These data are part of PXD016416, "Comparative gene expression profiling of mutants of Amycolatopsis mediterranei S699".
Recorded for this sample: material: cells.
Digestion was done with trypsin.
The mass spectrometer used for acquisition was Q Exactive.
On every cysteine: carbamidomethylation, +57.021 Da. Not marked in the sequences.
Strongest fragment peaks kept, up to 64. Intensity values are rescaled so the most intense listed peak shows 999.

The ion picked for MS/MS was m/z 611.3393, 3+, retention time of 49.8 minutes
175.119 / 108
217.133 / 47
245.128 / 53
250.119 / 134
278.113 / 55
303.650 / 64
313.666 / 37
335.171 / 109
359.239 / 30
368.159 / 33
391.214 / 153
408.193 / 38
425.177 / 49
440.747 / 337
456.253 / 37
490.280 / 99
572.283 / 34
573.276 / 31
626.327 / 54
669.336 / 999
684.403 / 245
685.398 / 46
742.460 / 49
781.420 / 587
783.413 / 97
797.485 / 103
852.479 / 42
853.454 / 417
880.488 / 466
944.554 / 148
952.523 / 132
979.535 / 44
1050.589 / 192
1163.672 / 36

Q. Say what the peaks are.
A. [(175.119, "y1 +R"), (572.283, "y4 +FYS"), (669.336, "y5 +P"), (335.171, "y5²⁺"), (853.454, "y7 +AL"), (952.523, "y8 +V"), (456.253, "b4"), (781.420, "b7 +PVE"), (391.214, "b7²⁺"), (880.488, "b8 +V"), (440.747, "b8²⁺"), (490.280, "b9²⁺ +V"), (1050.589, "b10 +A"), (1163.672, "b11 +L"), (245.128, "y2-NH3"), (408.193, "y3-NH3")]

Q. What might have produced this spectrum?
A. GRIEPVEVVALPFYSR, firm, 99%

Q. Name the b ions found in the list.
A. b4, b7, b8, b9, b10 and b11.